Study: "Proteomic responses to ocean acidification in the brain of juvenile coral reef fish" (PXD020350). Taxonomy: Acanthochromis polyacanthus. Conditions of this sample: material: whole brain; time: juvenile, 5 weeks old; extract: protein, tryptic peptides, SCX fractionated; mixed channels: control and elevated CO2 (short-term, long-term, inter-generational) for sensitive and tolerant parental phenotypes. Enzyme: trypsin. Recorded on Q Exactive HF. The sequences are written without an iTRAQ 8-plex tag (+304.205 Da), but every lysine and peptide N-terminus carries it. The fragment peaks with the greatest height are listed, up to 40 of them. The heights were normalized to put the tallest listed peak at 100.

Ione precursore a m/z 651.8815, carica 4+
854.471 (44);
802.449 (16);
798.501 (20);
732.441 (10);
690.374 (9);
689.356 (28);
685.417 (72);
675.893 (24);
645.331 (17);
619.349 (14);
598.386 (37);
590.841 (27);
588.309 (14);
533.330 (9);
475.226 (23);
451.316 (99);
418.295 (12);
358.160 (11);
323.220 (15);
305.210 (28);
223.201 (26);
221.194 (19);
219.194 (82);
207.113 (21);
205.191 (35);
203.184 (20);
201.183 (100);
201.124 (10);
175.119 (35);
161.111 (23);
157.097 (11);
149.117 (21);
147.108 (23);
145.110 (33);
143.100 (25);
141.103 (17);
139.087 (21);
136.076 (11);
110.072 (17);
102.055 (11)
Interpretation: KAQEN[Deamidated]GLLEDVISFK, probability 98%
Modified residues: deamidation on N5
Theoretical neutral mass: 2603.4938 Da
Error: +1.2 ppm
Matched intensity: 37%
Bonds covered: 10 of 14
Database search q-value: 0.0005
Observed mass: 2603.497 Da
Annotated peaks: imm E (102.055), cleaved tag (305.210), internal LED (358.160), y1 (451.316), b4++ (533.330), b5++ (590.841), y2 (598.386), b6++ (619.349), b7++ (675.893), y3 (685.417), b8++ (732.441), y4 (798.501), b10++ (854.471)